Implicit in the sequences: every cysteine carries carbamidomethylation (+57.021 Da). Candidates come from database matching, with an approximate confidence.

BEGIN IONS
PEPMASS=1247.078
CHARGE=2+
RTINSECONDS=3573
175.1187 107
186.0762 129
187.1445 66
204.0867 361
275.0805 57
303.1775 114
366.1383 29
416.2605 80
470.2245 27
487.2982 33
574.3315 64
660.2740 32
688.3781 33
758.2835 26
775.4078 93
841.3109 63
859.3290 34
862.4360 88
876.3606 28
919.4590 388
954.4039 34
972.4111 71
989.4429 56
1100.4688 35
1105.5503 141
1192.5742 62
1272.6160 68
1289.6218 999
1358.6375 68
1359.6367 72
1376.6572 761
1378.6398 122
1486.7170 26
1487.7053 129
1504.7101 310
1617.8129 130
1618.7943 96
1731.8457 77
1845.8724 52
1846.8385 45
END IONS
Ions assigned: y1 +R at 175.1187; y2 +Q at 303.1775; y3 +L at 416.2605; y4 +A at 487.2982; y5 +S at 574.3315; y6 +N at 688.3781; y7 +S at 775.4078; y8 +S at 862.4360; y9 +G at 919.4590; y10 +W at 1105.5503; y11 +S at 1192.5742; y12 +P at 1289.6218; y13 +S at 1376.6572; y14 +Q at 1504.7101; y15 +L at 1617.8129; y16 +N at 1731.8457; y17 +N at 1845.8724; b8 at 876.3606; b9 +L at 989.4429; y12-NH3 at 1272.6160; y13-H2O at 1358.6375; y13-NH3 at 1359.6367; y14-H2O at 1486.7170; y14-NH3 at 1487.7053; b5-H2O at 470.2245; b8-NH3 at 859.3290; b9-NH3 at 972.4111; b10-NH3 at 1100.4688; a2 at 187.1445; CN internal at 275.0805
Top candidate: TLDGTCNNLQSPSWGSSNSALQR (high, 99%)
PTMs: only the fixed ones; Formula: C101H161N33O39S; Theoretical neutral mass: 2492.1350 Da; Intensity explained: 82%; Precursor neutral mass: 2492.141 Da; Residues the ladder does not order: T1-C6

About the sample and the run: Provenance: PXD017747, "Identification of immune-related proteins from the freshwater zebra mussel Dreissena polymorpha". Source species: Dreissena polymorpha. Protease for the digest: trypsin. Tandem mass spectra were obtained on Q Exactive HF.